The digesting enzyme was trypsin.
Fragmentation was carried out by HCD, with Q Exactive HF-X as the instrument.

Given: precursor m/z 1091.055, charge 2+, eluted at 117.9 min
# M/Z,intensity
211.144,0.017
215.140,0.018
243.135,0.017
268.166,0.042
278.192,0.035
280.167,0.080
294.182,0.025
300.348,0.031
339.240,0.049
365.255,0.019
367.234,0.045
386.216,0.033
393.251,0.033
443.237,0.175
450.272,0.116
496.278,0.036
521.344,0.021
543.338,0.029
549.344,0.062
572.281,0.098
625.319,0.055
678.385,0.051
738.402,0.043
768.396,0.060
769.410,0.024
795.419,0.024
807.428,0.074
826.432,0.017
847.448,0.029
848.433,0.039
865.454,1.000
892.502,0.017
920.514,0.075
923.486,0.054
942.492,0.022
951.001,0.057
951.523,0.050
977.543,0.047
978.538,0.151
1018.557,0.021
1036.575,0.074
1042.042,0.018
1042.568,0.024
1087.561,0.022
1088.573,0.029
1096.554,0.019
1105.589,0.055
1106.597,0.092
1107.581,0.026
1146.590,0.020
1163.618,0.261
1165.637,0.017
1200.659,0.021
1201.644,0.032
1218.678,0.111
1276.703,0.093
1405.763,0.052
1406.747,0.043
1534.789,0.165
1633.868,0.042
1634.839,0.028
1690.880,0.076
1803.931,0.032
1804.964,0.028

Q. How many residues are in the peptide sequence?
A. A total of 21 residues.

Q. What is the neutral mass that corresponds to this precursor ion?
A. Applying (m/z − 1.00728) × 2 yields 2180.095 Da.

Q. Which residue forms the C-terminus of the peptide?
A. Arginine (R).

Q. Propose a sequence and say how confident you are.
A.
#1 S[Phospho]LPLGVEELGQLPPVEGPGGR (prob. 0.99)

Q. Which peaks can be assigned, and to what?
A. y9 865.454; y12 1163.618; y5 443.237; y15 1534.789; y10 978.538; b5-H3PO4 450.272; b12-H3PO4 1218.678; y6 572.281; y13 1276.703; y11 1106.597; b3-H3PO4 280.167; y17 1690.880; b9-H3PO4 920.514; b8-H3PO4 807.428; b6-H3PO4 549.344; y8 768.396; b11-H3PO4 1105.589; internal PLGVEE 625.319; b7-H3PO4 678.385; internal PLGV 367.234; y16 1633.868; internal PLG 268.166; y9-NH3 848.433; internal PLGVE 496.278; b4-H3PO4 393.251; y4 386.216; y9-H2O 847.448; internal PPV 294.182; y19-NH3++ 942.492; y12-NH3 1146.590; internal EL-CO 215.140; internal LP 211.144; internal EL 243.135